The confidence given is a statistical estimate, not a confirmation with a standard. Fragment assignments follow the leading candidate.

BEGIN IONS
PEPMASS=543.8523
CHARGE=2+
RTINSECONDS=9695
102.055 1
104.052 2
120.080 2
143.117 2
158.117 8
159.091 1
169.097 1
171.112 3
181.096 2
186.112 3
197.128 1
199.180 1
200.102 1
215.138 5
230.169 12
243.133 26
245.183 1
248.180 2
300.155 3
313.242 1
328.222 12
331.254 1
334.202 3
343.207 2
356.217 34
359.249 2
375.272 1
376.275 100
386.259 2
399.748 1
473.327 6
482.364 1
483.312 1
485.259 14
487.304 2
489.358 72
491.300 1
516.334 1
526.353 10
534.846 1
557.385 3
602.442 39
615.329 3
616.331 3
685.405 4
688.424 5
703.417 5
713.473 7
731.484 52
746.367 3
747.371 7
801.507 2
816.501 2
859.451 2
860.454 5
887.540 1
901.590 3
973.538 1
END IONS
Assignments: 376.275 y1 +K[+229.1629], 489.358 y2 +L, 602.442 y3 +L, 731.484 y4 +E, 487.304 y6^2 +EI, 243.133 b2 +LE, 356.217 b3 +I, 485.259 b4 +E, 359.249 y1-NH3, 713.473 y4-H2O, 215.138 a2, 328.222 a3, 534.846 precursor-H2O^2, 102.055 imm(E), 230.169 intact tag
Best hit: LEIELLK[+229.1629], probability 0.99
PTMs: a TMT 6/10/11-plex tag on K7 | Formula: C48[13C]4H92N9[15N]O14 | Theoretical neutral mass: 1085.6899 Da | Order taken from the database: none

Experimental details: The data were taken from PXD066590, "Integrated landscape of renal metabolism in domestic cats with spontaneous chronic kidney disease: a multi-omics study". Organism(s): Felis catus. The sample: material: kidney cortex. The enzyme used for digestion was trypsin. Spectrometer: Orbitrap Fusion Lumos.